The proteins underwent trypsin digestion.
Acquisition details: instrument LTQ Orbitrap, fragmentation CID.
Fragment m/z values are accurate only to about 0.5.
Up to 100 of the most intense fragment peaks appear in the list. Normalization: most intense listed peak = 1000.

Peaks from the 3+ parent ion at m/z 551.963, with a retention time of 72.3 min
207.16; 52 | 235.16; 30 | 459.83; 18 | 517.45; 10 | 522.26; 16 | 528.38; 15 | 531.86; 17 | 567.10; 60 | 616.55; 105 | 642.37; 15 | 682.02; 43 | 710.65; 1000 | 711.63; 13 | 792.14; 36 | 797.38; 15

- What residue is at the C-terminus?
  Lysine [K].

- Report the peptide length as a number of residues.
  14 residues long.

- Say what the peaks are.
  567.10	y9 2+
616.55	y10 2+ +V
682.02	y11 2+ +M
710.65	y12 2+ +G
792.14	y13 2+ +Y
235.16	b2 +AY
522.26	b5 +GMV
207.16	a2

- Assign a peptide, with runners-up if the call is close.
  #1 AYGMVVDYLPIREK (99%)